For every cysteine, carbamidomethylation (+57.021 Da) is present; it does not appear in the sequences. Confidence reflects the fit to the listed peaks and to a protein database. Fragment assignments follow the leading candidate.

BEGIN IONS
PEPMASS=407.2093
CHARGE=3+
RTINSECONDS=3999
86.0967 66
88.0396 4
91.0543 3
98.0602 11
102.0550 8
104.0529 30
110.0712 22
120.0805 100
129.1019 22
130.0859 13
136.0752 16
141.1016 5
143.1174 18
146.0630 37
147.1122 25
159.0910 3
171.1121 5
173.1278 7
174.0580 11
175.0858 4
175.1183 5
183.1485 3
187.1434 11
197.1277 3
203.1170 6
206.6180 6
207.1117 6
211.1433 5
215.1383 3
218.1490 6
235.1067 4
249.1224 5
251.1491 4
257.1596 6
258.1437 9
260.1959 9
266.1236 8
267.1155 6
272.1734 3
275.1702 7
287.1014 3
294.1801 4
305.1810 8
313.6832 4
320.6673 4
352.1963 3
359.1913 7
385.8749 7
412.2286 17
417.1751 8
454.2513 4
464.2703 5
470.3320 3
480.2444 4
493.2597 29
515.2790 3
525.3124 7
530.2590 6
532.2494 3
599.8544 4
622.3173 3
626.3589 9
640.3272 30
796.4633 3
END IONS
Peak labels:
ion	m/z
y1 +K	147.1122
y2 +Q	275.1702
y3 +H	412.2286
y3^2	206.6180
y4 +L	525.3124
y5 +T	626.3589
y5^2	313.6832
y7 +GL	796.4633
y1-H2O	129.1019
y1-NH3	130.0859
y2-H2O	257.1596
y2-NH3	258.1437
y8-H2O^2	454.2513
b4-CH4SO	417.1751
b5-CH4SO	530.2590
a2	267.1155
p-CH4SO^3	385.8749
GL-CO internal	143.1174
GL internal	171.1121
LT-CO internal	187.1434
LT-H2O internal	197.1277
LT internal	215.1383
LH internal	251.1491
HQ internal	266.1236
TLH internal	352.1963
L/I immonium	86.0967
E immonium	102.0550
M immonium	104.0529
H immonium	110.0712
F immonium	120.0805
Match: M(ox)FEGLTLHQK (99%)
Calculated monoisotopic mass: 1218.6067 Da
Error: -0.5 ppm
Observed mass: 1218.606 Da

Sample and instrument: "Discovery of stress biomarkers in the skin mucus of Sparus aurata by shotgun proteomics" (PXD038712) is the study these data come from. Taxon: Sparus aurata. The sample: material: skin mucus; treatment: hypoxia. Proteins were digested with trypsin. Recorded on Q Exactive.